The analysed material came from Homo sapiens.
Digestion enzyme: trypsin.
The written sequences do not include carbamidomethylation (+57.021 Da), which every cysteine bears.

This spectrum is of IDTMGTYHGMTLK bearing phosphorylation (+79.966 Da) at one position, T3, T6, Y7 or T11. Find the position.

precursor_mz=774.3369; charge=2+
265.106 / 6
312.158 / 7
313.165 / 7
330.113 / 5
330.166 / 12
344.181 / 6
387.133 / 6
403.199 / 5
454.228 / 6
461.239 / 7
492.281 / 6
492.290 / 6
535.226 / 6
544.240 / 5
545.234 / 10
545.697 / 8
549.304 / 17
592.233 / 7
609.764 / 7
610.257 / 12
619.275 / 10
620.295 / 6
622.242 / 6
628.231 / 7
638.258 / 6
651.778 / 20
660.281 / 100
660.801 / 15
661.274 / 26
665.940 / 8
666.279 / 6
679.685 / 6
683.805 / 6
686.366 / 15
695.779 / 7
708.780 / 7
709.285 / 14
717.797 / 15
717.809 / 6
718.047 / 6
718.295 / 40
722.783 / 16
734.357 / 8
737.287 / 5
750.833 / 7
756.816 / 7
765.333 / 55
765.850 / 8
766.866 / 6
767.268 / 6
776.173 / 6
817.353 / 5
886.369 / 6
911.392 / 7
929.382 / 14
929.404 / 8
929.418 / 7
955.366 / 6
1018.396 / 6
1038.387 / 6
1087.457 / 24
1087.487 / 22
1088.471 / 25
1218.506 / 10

Localized to Y7: IDTMGTY[+79.9663]HGMTLK. Compatible with b6 at 619.275 and y7 at 929.404: Y7. Not compatible: T6. A fit to b3 at 330.166, y9 at 1087.457 and y10 at 1218.506 is obtained with Y7 and not with T3. y4 at 492.281, y5 at 549.304 and y6 at 686.366 can be explained by Y7 but not by T11.

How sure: firm, 99%
Assigned peaks:
* 312.158 = b3-18
* 330.166 = b3
* 403.199 = int. GMTL
* 492.281 = y4
* 535.226 = y9-18(2+)
* 544.240 = y9(2+)
* 549.304 = y5
* 609.764 = y10(2+)
* 619.275 = b6
* 651.778 = y11-17(2+)
* 660.281 = y11(2+)
* 686.366 = y6
* 708.780 = y12-18(2+)
* 709.285 = y12-17(2+)
* 717.797 = y12(2+)
* 765.333 = prec-18(2+)
* 911.392 = y7-18
* 929.404 = y7
* 1038.387 = b9-18
* 1087.457 = y9
* 1218.506 = y10